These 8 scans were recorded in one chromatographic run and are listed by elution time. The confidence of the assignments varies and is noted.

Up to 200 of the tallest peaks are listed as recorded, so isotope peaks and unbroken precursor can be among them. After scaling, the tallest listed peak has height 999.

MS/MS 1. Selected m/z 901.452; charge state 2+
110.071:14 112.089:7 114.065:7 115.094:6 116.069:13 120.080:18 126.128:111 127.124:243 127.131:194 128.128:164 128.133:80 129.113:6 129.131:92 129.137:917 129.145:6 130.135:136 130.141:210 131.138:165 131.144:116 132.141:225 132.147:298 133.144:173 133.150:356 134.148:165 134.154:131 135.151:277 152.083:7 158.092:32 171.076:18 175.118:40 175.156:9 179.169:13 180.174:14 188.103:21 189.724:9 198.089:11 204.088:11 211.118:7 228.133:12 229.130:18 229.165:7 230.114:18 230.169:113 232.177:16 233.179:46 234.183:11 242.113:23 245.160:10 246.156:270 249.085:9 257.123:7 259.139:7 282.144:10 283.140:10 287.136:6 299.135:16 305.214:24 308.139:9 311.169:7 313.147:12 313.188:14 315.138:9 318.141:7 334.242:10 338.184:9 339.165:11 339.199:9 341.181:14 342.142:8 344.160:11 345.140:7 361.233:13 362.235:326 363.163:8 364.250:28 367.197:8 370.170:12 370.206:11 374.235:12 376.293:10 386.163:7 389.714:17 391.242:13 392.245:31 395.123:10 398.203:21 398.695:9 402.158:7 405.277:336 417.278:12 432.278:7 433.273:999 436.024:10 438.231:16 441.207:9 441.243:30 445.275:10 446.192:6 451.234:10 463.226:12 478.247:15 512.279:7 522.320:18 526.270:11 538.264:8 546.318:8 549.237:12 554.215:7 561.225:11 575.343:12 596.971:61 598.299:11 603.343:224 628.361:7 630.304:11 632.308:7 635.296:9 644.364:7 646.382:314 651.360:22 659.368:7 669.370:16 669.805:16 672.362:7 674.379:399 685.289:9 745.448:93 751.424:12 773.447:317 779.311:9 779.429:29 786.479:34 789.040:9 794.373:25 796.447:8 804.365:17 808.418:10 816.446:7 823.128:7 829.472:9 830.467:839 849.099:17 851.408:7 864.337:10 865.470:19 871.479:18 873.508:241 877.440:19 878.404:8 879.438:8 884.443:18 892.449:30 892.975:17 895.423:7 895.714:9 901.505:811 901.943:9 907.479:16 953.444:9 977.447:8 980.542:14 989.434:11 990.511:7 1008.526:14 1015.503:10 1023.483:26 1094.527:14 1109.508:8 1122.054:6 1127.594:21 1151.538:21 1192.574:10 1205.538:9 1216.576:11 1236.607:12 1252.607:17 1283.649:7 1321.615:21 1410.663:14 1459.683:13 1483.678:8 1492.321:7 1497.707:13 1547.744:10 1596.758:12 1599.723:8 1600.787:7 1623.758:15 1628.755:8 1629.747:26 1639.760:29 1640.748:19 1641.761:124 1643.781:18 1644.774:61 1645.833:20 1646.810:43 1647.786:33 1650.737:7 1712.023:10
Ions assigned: 175.118 [y1], 246.156 [y2], 794.373 [y7], 895.423 [y8], 1023.483 [y9], 1094.527 [y10], 1151.538 [y11], 1252.607 [y12], 1410.663 [y14], 392.245 [b1], 651.360 [b4], 779.429 [b6], 907.479 [b7], 1008.526 [b8], 1283.649 [b10], 158.092 [y1-NH3], 229.130 [y2-NH3], 344.160 [y3-NH3], 878.404 [y8-NH3], 1321.615 [y13-H2O], 445.275 [b2-H2O], 990.511 [b8-H2O], 364.250 [a1], 522.320 [a3], 751.424 [a6], 892.449 [precursor-H2O++], 120.080 [imm(F)], 129.113 [imm(R)], 305.214 [cleaved tag], 126.128 [reporter], 127.124 [reporter], 127.131 [reporter], 128.128 [reporter], 128.133 [reporter], 129.131 [reporter], 129.137 [reporter], 129.145 [reporter], 130.135 [reporter], 130.141 [reporter], 131.138 [reporter], 131.144 [reporter], 132.141 [reporter], 132.147 [reporter], 133.144 [reporter], 133.150 [reporter], 134.148 [reporter], 134.154 [reporter], 135.151 [reporter]
Leading candidate: (tmtpro)-SASTGAQTFQSADAR (90%)
Modified residues: a TMTpro tag on the N-terminus
Calculated monoisotopic mass: 1800.8927 Da
Intensity explained: 41%
Species: Homo sapiens
Measured neutral mass: 1800.889 Da

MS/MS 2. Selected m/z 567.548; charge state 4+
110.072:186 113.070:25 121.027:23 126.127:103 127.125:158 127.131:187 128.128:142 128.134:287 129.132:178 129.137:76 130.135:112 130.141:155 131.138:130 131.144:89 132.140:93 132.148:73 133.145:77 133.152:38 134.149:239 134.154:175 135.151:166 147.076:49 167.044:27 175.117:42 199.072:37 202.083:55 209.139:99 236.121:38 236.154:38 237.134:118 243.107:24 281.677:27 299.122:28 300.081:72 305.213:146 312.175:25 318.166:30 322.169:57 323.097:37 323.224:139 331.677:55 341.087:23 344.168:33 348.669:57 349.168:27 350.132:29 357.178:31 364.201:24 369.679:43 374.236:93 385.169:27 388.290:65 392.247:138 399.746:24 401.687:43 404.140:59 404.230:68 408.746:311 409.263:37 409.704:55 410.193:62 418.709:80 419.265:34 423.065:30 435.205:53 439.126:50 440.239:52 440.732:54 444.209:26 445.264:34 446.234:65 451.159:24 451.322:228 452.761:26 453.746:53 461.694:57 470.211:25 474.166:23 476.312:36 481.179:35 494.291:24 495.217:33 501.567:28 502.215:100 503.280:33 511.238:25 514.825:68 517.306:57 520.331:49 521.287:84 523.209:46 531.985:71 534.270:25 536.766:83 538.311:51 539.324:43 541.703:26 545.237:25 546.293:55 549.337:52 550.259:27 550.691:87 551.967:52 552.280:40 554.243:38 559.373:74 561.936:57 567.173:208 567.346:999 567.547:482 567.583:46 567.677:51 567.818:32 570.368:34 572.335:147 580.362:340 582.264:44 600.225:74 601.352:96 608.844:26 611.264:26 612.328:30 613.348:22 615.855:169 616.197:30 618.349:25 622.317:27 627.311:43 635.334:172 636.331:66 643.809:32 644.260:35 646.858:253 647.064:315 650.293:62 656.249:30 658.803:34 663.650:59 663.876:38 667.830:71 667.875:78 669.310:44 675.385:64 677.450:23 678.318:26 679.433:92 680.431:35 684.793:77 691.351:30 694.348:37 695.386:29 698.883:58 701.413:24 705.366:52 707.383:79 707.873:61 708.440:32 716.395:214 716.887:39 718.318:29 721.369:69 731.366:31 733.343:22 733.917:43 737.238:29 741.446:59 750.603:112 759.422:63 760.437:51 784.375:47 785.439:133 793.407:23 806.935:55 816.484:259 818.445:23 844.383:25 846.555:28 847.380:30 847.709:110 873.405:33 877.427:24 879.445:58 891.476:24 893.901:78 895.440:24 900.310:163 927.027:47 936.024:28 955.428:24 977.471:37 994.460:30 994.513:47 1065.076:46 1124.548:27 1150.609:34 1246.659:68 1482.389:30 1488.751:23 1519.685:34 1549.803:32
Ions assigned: 451.322 [y1], 580.362 [y2], 679.433 [y3], 816.484 [y4], 408.746 [y4++], 514.825 [y6++], 572.335 [y7++], 615.855 [y8++], 716.395 [y10++], 392.247 [b1], 521.287 [b2], 635.334 [b3], 281.677 [y2-H2O++], 399.746 [y4-H2O++], 663.876 [y9-H2O++], 707.383 [y10-H2O++], 707.873 [y10-NH3++], 503.280 [b2-H2O], 731.366 [b4-H2O], 567.547 [precursor++++], 404.140 [internal-SNSD], 110.072 [imm(H)], 305.213 [cleaved tag], 126.127 [reporter], 127.125 [reporter], 127.131 [reporter], 128.128 [reporter], 128.134 [reporter], 129.132 [reporter], 129.137 [reporter], 130.135 [reporter], 130.141 [reporter], 131.138 [reporter], 131.144 [reporter], 132.140 [reporter], 132.148 [reporter], 133.145 [reporter], 133.152 [reporter], 134.149 [reporter], 134.154 [reporter], 135.151 [reporter], 636.331 [b3 iso1], 680.431 [y3 iso1]
Leading candidate: (tmtpro)-SENNSSNSDIVHVEK(tmtpro) (99%)
Modified residues: a TMTpro tag on the N-terminus and a TMTpro tag on K15
Calculated monoisotopic mass: 2266.1686 Da
Intensity explained: 40%
Species: Homo sapiens
Measured neutral mass: 2266.163 Da

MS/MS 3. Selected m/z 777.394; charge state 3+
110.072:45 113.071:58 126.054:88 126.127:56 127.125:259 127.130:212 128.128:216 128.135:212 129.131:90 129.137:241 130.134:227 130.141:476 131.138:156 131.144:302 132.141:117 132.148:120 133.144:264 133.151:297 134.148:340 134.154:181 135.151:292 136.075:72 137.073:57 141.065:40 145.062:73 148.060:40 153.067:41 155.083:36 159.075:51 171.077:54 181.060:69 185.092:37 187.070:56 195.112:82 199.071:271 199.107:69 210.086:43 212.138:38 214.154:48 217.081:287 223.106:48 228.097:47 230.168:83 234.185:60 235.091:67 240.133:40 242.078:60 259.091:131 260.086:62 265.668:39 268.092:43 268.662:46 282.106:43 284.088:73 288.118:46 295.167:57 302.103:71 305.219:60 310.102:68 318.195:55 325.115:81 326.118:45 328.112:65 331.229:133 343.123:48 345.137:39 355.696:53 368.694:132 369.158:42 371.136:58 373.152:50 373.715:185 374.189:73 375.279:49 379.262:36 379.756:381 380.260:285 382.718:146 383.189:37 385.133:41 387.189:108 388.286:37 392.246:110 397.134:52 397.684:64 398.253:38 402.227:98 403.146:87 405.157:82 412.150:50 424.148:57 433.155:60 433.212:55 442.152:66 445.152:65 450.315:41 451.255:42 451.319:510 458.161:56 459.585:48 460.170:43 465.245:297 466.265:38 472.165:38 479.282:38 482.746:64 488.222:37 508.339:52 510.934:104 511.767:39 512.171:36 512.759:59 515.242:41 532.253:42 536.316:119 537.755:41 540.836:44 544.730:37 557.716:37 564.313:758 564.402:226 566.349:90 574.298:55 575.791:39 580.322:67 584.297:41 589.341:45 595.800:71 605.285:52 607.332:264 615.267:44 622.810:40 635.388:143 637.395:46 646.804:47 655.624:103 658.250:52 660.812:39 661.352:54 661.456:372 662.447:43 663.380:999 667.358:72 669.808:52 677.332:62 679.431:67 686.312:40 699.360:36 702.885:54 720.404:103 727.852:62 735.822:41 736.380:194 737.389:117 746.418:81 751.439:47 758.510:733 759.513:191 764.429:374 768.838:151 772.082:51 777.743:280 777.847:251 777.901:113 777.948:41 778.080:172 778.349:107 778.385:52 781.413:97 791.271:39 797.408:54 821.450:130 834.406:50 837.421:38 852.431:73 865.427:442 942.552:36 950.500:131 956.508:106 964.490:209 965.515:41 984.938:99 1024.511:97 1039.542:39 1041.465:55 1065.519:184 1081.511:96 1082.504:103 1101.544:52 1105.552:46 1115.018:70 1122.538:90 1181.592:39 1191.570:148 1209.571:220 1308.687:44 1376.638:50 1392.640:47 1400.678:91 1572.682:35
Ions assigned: 451.319 [y1], 566.349 [y2], 637.395 [y3], 797.408 [y4], 392.246 [b1], 479.282 [b2], 580.322 [b3], 667.358 [b4], 781.413 [b5], 852.431 [b6], 1081.511 [b8], 126.127 [reporter], 127.125 [reporter], 127.130 [reporter], 128.128 [reporter], 128.135 [reporter], 129.131 [reporter], 129.137 [reporter], 130.134 [reporter], 130.141 [reporter], 131.138 [reporter], 131.144 [reporter], 132.141 [reporter], 132.148 [reporter], 133.144 [reporter], 133.151 [reporter], 134.148 [reporter], 134.154 [reporter], 135.151 [reporter]
Leading candidate: (tmtpro)-SSTSNANDIIPEC(cam)ADK(tmtpro) (90%)
Modified residues: a TMTpro tag on the N-terminus, carbamidomethylation on C13 and a TMTpro tag on K16
Calculated monoisotopic mass: 2329.1717 Da
Intensity explained: 24%
Species: Homo sapiens
Measured neutral mass: 2329.160 Da

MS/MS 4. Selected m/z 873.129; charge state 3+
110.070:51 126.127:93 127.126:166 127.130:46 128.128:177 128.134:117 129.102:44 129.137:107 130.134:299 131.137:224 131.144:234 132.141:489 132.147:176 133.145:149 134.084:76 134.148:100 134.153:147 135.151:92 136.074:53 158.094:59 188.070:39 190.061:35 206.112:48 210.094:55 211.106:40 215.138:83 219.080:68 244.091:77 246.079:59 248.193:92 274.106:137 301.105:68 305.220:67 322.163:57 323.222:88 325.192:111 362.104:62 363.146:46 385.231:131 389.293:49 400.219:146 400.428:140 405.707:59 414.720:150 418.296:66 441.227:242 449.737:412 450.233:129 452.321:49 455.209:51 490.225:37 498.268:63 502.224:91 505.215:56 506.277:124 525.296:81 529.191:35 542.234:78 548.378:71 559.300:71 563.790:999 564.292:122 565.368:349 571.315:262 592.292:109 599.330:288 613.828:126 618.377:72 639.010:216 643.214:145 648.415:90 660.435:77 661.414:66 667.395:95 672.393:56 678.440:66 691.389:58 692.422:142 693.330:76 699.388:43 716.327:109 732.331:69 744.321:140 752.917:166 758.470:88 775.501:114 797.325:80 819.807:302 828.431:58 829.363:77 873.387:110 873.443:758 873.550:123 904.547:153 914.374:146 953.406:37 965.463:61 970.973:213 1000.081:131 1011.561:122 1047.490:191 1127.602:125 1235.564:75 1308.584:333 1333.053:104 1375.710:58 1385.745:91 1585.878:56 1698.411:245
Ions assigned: 565.368 [y2], 678.440 [y3], 775.501 [y4], 904.547 [y5], 571.315 [b2], 699.388 [b3], 449.737 [b5++], 1011.561 [b6], 506.277 [b6++], 563.790 [b7++], 660.435 [y3-H2O], 661.414 [y3-NH3], 758.470 [y4-NH3], 1375.710 [y9-NH3], 405.707 [b4-NH3++], 441.227 [b5-NH3++], 110.070 [imm(H)], 126.127 [reporter], 127.126 [reporter], 127.130 [reporter], 128.128 [reporter], 128.134 [reporter], 129.137 [reporter], 130.134 [reporter], 131.137 [reporter], 131.144 [reporter], 132.141 [reporter], 132.147 [reporter], 133.145 [reporter], 134.148 [reporter], 134.153 [reporter], 135.151 [reporter], 564.292 [b7++ iso1]
Leading candidate: (tmtpro)-EHQQALDVLDMEEPINK(tmtpro) (99%)
Modified residues: a TMTpro tag on the N-terminus and a TMTpro tag on K17
Calculated monoisotopic mass: 2616.3714 Da
Intensity explained: 42%
Species: Homo sapiens
Measured neutral mass: 2616.365 Da

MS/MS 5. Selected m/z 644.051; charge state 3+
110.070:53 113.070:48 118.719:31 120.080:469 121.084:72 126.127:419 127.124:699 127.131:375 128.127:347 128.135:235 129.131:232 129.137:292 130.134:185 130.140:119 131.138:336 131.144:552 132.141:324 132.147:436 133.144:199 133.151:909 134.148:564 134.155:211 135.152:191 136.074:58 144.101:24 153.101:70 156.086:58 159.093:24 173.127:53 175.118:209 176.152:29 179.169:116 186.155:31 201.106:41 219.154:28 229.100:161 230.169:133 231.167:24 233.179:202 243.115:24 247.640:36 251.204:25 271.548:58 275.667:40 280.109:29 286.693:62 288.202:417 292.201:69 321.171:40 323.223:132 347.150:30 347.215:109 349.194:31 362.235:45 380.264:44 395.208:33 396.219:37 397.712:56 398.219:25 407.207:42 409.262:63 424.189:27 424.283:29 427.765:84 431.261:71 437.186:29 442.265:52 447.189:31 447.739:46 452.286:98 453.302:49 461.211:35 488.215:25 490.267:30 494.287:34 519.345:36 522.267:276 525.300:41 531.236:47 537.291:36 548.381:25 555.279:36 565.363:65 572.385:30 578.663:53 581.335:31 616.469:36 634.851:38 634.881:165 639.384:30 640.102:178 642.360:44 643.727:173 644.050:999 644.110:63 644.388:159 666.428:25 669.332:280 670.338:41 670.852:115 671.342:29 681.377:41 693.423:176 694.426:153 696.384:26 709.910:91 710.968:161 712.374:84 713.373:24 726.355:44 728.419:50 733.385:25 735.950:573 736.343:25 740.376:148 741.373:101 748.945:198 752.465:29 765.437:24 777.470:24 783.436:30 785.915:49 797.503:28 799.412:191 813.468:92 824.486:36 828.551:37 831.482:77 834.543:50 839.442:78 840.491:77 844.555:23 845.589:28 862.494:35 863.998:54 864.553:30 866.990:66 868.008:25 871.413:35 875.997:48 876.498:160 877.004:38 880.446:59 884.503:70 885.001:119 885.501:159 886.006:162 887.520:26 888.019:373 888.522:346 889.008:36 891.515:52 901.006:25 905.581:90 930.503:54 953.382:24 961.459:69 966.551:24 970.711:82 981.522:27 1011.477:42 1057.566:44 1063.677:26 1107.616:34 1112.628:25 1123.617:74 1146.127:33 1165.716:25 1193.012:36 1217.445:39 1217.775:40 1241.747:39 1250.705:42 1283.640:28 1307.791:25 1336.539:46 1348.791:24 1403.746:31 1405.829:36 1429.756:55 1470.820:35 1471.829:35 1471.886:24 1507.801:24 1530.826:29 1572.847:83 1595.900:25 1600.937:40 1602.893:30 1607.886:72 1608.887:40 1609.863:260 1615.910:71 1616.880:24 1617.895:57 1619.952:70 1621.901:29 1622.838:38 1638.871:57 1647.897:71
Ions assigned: 175.118 [y1], 834.543 [y4], 905.581 [y5], 453.302 [y5++], 748.945 [y10++], 712.374 [b3], 409.262 [y4-NH3++], 644.050 [precursor+++], 120.080 [imm(F)], 126.127 [reporter], 127.124 [reporter], 127.131 [reporter], 128.127 [reporter], 128.135 [reporter], 129.131 [reporter], 129.137 [reporter], 130.134 [reporter], 130.140 [reporter], 131.138 [reporter], 131.144 [reporter], 132.141 [reporter], 132.147 [reporter], 133.144 [reporter], 133.151 [reporter], 134.148 [reporter], 134.155 [reporter], 135.152 [reporter], 121.084 [imm(F) iso1], 644.388 [precursor+++ iso1], 713.373 [b3 iso1]
Leading candidate: (tmtpro)-EFMTVLANLK(tmtpro)R (90%)
Modified residues: a TMTpro tag on the N-terminus and a TMTpro tag on K10
Calculated monoisotopic mass: 1929.1367 Da
Intensity explained: 44%
Species: Homo sapiens
Measured neutral mass: 1929.131 Da

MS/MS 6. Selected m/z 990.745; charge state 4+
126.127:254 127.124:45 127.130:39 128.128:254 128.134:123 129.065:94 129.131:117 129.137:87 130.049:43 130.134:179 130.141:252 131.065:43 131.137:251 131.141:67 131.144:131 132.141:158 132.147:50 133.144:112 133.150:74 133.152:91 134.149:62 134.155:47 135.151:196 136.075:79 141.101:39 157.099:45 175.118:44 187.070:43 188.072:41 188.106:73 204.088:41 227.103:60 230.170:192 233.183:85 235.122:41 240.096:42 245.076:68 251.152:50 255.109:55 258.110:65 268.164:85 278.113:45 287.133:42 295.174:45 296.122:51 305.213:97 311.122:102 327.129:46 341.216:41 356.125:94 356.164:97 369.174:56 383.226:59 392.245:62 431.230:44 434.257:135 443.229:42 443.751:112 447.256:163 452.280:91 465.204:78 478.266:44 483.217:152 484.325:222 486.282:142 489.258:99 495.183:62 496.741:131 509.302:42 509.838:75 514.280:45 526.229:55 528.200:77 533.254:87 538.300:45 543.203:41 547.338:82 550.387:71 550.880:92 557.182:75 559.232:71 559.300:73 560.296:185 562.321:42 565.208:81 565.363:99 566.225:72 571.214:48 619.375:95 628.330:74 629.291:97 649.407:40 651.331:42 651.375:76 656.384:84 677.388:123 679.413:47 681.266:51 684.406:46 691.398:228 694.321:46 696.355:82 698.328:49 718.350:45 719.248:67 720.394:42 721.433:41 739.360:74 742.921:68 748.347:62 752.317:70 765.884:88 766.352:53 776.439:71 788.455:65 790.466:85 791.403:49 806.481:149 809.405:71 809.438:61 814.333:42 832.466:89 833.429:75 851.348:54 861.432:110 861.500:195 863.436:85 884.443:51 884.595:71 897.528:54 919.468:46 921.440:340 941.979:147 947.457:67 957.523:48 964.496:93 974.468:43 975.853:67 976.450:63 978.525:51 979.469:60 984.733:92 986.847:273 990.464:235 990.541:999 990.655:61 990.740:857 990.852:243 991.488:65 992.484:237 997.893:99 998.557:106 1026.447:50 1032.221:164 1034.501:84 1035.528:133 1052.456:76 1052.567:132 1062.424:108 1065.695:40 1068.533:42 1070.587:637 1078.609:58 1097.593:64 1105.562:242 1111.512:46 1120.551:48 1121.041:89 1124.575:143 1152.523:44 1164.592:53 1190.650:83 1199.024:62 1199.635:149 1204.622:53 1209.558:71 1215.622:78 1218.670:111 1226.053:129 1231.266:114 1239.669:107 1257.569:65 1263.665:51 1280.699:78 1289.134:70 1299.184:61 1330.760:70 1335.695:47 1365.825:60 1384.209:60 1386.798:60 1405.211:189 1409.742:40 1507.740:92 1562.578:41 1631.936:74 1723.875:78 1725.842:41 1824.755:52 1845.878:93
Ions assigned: 175.118 [y1], 443.751 [y8++], 1070.587 [y10], 434.257 [b1], 691.398 [b4], 863.436 [b6], 992.484 [b7], 1105.562 [b8], 1218.670 [b9], 478.266 [y9-H2O++], 1052.567 [y10-H2O], 1124.575 [y11-NH3], 1409.742 [y15-H2O], 1723.875 [y18-H2O], 1257.569 [y25-H2O++], 560.296 [b3-H2O], 974.468 [b7-H2O], 964.496 [a7], 1190.650 [a9], 990.740 [precursor++++], 240.096 [internal-EGA-H2O], 258.110 [internal-EGA], 268.164 [internal-PLG], 287.133 [internal-GASA], 431.230 [internal-PLGY], 483.217 [internal-PEQQ], 136.075 [imm(Y)], 305.213 [cleaved tag], 126.127 [reporter], 127.124 [reporter], 127.130 [reporter], 128.128 [reporter], 128.134 [reporter], 129.131 [reporter], 129.137 [reporter], 130.134 [reporter], 130.141 [reporter], 131.137 [reporter], 131.141 [reporter], 131.144 [reporter], 132.141 [reporter], 132.147 [reporter], 133.144 [reporter], 133.150 [reporter], 133.152 [reporter], 134.149 [reporter], 134.155 [reporter], 135.151 [reporter]
Leading candidate: (tmtpro)-EGSLGDELLPLGYSEPEQQEGASAGAPSPTLELASR (60%) / another sequence or form (40%)
Measured neutral mass: 3958.951 Da

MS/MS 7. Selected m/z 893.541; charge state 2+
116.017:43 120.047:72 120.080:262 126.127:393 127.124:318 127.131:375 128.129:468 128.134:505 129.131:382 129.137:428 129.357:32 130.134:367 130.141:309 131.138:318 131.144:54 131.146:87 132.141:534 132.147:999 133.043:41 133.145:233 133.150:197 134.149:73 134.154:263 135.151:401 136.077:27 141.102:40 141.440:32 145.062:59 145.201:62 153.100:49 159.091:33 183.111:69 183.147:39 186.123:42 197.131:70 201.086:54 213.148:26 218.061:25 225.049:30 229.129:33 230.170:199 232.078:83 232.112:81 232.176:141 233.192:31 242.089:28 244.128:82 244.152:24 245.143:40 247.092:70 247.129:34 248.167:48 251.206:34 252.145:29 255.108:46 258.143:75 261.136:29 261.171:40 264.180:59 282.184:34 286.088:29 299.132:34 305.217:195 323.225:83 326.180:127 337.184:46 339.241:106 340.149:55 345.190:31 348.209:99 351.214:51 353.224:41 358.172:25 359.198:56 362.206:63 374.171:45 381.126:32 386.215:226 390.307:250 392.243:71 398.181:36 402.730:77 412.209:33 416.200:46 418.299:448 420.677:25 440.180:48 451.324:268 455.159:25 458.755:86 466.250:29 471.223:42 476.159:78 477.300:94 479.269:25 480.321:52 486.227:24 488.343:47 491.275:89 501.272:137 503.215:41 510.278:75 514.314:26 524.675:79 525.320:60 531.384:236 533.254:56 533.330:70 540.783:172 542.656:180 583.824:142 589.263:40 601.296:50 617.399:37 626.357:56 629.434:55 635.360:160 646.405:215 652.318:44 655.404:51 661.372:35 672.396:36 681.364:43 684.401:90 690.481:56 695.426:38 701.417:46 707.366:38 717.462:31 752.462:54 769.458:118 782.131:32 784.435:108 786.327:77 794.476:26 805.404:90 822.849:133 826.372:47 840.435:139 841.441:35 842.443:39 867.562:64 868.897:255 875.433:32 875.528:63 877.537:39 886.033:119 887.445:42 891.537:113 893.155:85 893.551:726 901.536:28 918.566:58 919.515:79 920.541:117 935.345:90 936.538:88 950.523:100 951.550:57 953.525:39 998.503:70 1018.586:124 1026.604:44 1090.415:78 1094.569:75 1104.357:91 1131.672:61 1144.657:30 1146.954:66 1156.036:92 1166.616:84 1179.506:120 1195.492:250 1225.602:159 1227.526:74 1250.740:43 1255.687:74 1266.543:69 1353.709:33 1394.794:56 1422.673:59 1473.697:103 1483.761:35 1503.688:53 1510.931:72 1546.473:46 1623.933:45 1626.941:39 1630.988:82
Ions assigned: 451.324 [y1], 655.404 [y3], 867.562 [y5], 1255.687 [y8], 418.299 [b1], 531.384 [b2], 646.405 [b3], 919.515 [b5], 1018.586 [b6], 1131.672 [b7], 390.307 [a1], 120.080 [imm(F)], 133.043 [imm(C(cam))], 126.127 [reporter], 127.124 [reporter], 127.131 [reporter], 128.129 [reporter], 128.134 [reporter], 129.131 [reporter], 129.137 [reporter], 130.134 [reporter], 130.141 [reporter], 131.138 [reporter], 131.144 [reporter], 131.146 [reporter], 132.141 [reporter], 132.147 [reporter], 133.145 [reporter], 133.150 [reporter], 134.149 [reporter], 134.154 [reporter], 135.151 [reporter]
Leading candidate: (tmtpro)-ILDLC(cam)VLFGK(tmtpro) (99%)
Modified residues: a TMTpro tag on the N-terminus, carbamidomethylation on C5 and a TMTpro tag on K10
Calculated monoisotopic mass: 1785.0720 Da
Intensity explained: 44%
Species: Homo sapiens
Measured neutral mass: 1785.067 Da

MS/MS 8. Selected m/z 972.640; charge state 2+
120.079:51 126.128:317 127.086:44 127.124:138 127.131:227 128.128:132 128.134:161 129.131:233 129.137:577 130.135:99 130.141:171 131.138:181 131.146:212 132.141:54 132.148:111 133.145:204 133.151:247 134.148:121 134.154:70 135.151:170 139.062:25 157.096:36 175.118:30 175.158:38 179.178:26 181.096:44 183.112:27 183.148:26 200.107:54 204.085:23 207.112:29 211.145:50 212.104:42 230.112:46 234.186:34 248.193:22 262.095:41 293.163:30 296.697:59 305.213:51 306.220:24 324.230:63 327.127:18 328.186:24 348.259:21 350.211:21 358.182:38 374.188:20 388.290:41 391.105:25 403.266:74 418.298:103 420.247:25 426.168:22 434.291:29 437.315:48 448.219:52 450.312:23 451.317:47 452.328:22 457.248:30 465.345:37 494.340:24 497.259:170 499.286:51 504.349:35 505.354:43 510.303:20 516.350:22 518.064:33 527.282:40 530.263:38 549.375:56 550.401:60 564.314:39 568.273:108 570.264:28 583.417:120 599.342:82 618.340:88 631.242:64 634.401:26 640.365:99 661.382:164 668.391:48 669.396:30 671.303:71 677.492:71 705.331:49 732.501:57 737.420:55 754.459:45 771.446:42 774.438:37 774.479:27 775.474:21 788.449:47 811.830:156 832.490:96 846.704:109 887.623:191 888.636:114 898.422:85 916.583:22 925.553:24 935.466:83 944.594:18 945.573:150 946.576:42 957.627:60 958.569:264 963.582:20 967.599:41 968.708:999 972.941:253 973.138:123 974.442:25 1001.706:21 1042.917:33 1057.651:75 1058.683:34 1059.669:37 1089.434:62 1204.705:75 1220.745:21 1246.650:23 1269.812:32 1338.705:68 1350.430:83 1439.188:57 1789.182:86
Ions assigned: 451.317 [y1], 677.492 [y3], 887.623 [y5], 418.298 [b1], 661.382 [b3], 774.479 [b4], 1057.651 [b7], 434.291 [y1-NH3], 504.349 [a2], 305.213 [cleaved tag], 126.128 [reporter], 127.124 [reporter], 127.131 [reporter], 128.128 [reporter], 128.134 [reporter], 129.131 [reporter], 129.137 [reporter], 130.135 [reporter], 130.141 [reporter], 131.138 [reporter], 131.146 [reporter], 132.141 [reporter], 132.148 [reporter], 133.145 [reporter], 133.151 [reporter], 134.148 [reporter], 134.154 [reporter], 135.151 [reporter]
Leading candidate: (tmtpro)-LNELGLLPLLLK(tmtpro) (90%)
Modified residues: a TMTpro tag on the N-terminus and a TMTpro tag on K12
Calculated monoisotopic mass: 1943.2680 Da
Intensity explained: 40%
Species: Homo sapiens
Measured neutral mass: 1943.265 Da

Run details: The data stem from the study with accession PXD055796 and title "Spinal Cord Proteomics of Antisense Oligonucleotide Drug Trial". The specimen is from Homo sapiens. Sample conditions: run type: fraction series; material: spinal cord tissue; extract: high-pH reversed-phase peptide fraction; fraction: 54. Protease: trypsin. The mass spectrometer used was Orbitrap Astral, with HCD as the fragmentation method.